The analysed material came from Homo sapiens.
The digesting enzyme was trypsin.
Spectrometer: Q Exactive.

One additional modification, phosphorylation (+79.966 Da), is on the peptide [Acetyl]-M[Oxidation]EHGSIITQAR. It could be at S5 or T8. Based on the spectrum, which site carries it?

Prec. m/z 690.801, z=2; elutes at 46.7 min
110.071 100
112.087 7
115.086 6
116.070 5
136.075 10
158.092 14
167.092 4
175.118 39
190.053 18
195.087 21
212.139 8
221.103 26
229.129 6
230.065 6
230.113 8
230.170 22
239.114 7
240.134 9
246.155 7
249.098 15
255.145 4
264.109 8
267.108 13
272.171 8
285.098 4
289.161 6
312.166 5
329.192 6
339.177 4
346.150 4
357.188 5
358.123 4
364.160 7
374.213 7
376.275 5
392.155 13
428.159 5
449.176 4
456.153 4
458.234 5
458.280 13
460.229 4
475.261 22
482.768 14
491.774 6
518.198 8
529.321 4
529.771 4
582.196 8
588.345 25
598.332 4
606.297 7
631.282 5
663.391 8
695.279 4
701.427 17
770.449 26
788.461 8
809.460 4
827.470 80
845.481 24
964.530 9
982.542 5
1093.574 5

Site = S5; peptide = [Acetyl]-M[Oxidation]EHGS[Phospho]IITQAR. The signal assigned to y(4) at 475.261, y(5) at 588.345 and y(6) at 701.427 is compatible with S5 and not with T8.

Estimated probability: 99%
Identified fragments: y(1) at 175.118; y(2) at 246.155; y(3) at 374.213; y(4) at 475.261; y(5) at 588.345; y(6) at 701.427; b(1) at 190.053; b(3) at 456.153; y(1)-17 at 158.092; y(2)-17 at 229.129; y(3)-17 at 357.188; y(4)-17 at 458.234; y(7)-98 at 770.449; y(8)-98 at 827.470; y(9)-98 at 964.530; y(9)-98^2 at 482.768; y(10)-98 at 1093.574; b(3)-64 at 392.155; b(4)-64 at 449.176; b(5)-98 at 582.196; b(6)-98 at 695.279; a(3) at 428.159; internal-HG-28 at 167.092; internal-HG at 195.087; internal-TQ at 230.113; internal-EH-28 at 239.114; internal-EH-18 at 249.098; internal-EH at 267.108; imm. H at 110.071; imm. R-17 at 112.087